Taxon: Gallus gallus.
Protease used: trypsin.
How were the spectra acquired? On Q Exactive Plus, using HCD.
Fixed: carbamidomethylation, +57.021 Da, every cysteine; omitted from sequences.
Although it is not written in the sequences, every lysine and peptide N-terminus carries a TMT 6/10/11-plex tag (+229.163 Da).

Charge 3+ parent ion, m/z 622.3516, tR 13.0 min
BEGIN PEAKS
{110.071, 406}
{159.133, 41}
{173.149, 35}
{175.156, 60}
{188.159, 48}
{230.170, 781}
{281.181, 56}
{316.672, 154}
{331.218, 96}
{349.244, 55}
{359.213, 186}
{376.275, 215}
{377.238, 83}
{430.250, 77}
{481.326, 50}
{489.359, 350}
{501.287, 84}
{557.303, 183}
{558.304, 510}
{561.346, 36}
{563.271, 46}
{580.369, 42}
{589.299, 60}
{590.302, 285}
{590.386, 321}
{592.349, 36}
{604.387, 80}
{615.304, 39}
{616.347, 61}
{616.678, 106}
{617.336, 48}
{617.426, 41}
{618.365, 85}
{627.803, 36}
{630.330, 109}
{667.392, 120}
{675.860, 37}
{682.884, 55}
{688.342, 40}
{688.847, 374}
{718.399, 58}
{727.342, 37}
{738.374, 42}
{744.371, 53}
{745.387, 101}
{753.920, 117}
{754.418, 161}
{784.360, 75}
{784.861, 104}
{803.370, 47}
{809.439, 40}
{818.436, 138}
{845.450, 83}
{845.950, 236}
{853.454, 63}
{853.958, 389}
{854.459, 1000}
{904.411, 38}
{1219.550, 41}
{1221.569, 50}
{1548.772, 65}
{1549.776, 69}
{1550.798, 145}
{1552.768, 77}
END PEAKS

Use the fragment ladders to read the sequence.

Precursor neutral mass is 1864.033 Da (m/z 622.3516, charge state 3+).

Start at 19.018 (water plus a proton) and follow the y series from the C-terminus:
y1 376.275: +357.257 = K(+229.16)
y2 489.359: +113.084 = L/I
y3 604.387: +115.028 = D
Final y -> MH+: 1260.65 = a stretch of undetermined residues

Take a proton (1.007) as the start and read the b series from the N-terminus:
b1 359.213: +358.206 = E with the terminal +229.16
b2 430.250: +71.037 = A
b3 501.287: +71.037 = A
b4 630.330: +129.043 = E
b5 744.371: +114.041 = N
b6 904.411: +160.040 = C(+57.02)

Between the cleavages of b 904.411 and y 604.387, by the precursor mass: 357.25 = K(+229.16)

The matched sequence, EAAENCKDIK, has a theoretical mass of 1864.033 Da. The steps do not tell L from I, so the letters chosen there are not shown by the ladders.

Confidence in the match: 99%
Marked peaks:
230.170	tag ion
331.218	a1+
359.213	b1+
376.275	y1+
430.250	b2+
481.326	y4++
489.359	y2+
501.287	b3+
561.346	y5++
604.387	y3+
616.347	precursor-H2O+++
616.678	precursor-NH3+++
618.365	y6++
630.330	b4+
682.884	y7++
688.847	b8++
718.399	y8++
727.342	b5-NH3+
744.371	b5+
745.387	b9++
753.920	y9++
754.418	y9++ 13C
904.411	b6+